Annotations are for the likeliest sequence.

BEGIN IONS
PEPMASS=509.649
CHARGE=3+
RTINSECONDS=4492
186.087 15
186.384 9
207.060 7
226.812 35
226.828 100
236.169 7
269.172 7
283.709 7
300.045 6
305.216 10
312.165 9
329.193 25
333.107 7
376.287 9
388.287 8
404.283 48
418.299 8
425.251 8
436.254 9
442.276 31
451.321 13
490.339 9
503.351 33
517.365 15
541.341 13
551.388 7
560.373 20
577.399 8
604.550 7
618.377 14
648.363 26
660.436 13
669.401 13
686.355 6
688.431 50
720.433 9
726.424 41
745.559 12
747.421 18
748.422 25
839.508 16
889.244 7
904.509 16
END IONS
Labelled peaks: y3 = 329.193 | y4 = 442.276 | y5 = 541.341 | y6 = 669.401 | y7 = 726.424 | y8 = 839.508 | b1 = 404.283 | b2 = 503.351 | b3 = 560.373 | b4 = 688.431 | y3-NH3 = 312.165 | y4-NH3 = 425.251 | a1 = 376.287 | a4 = 660.436 | int(GQ) = 186.087 | intact tag = 305.216
Peptide call: (tmtpro)-VVGQLGQVLGPR (high)
Modified residues: a TMTpro tag on the N-terminus
Calculated monoisotopic mass: 1525.9265 Da
Bond coverage: 9 of 11
Order not shown by the fragments: G10-R12

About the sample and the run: The protease here was trypsin. Which instrument? Orbitrap Fusion Lumos.